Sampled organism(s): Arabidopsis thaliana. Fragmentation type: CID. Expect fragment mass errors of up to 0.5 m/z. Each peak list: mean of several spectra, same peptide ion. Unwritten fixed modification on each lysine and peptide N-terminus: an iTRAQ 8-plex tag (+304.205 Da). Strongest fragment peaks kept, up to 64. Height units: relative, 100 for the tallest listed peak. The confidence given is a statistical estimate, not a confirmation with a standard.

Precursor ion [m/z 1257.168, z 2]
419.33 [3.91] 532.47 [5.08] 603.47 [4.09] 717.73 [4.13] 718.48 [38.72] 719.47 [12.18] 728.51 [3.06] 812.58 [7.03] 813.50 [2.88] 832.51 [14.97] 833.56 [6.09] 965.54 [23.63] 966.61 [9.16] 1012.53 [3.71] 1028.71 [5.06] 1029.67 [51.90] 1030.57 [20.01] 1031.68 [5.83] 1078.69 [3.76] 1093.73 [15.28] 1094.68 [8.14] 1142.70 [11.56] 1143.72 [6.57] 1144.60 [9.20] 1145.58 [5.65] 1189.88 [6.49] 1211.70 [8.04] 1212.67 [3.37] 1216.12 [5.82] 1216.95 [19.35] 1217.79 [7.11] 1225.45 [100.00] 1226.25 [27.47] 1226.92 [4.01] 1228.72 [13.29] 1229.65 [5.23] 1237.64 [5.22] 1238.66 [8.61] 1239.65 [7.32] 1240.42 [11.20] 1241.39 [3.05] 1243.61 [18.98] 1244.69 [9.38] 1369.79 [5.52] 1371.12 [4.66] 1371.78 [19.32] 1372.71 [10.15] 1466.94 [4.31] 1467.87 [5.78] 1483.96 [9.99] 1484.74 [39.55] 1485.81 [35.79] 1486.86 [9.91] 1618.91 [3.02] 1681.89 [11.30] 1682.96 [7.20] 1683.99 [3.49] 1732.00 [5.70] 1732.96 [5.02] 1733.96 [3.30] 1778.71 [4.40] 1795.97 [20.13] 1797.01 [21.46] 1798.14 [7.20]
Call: NIADNPTNVQLPGM(ox)YNK
Probability: 99%
Modifications: oxidation on M14 | Elemental formula: C95[13C]14H177N29[15N]2O34S | Monoisotopic mass: 2512.3205 Da | Bond coverage: 11 of 16 | Protein's organism: Arabidopsis thaliana | Order not fixed by the main ion series: P6-T7, P12-M14, Y15-K17
Marked peaks: 419.33: b1; 532.47: b2; 603.47: b3; 718.48: b4; 719.47: b4 isotope; 728.51: y3; 832.51: b5; 833.56: b5 isotope; 1029.67: y6; 1030.57: b7; 1031.68: b7 isotope; 1142.70: y7; 1143.72: y7 isotope; 1144.60: b8; 1145.58: b8 isotope; 1243.61: b9; 1244.69: b9 isotope; 1369.79: y9; 1371.78: b10; 1372.71: b10 isotope; 1467.87: b11-NH3; 1483.96: y10; 1484.74: b11; 1485.81: b11 isotope; 1681.89: y12; 1682.96: y12 isotope; 1795.97: y13; 1797.01: y13 isotope